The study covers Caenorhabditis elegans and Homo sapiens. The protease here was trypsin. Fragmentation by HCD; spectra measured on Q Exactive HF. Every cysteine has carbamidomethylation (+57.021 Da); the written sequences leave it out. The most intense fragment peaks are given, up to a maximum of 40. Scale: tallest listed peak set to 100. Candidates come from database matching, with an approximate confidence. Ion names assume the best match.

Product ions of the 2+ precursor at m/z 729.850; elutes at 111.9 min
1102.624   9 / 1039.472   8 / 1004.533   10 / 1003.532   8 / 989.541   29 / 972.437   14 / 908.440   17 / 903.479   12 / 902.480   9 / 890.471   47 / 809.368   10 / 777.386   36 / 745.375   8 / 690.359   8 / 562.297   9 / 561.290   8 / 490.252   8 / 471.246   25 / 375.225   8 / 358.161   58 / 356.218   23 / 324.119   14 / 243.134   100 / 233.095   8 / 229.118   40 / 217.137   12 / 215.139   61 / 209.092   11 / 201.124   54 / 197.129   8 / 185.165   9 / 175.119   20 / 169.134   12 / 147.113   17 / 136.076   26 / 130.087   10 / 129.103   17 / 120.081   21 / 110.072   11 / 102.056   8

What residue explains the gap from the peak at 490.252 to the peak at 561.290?
The match is alanine (A): gap 71.038, residue mass 71.037.

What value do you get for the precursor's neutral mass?
1457.685 Da = 2 × (m/z − 1.00728).

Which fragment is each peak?
102.056	Imm-E
129.103	y1-H2O
130.087	y1-NH3
136.076	Imm-Y
147.113	y1
215.139	a2
243.134	b2
356.218	b3
375.225	y3
490.252	y4
561.290	y5
745.375	y7-CH4SO
809.368	y7
908.440	y8-CH4SO
972.437	y8
1039.472	y9-CH4SO

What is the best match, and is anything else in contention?
IELMYTM(ox)ADLDK, firm, 99%

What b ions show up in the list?
b2 and b3.

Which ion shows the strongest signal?
The annotation at m/z 243.134 is b2, which stands for the first 2 residues (IE), charge 1+.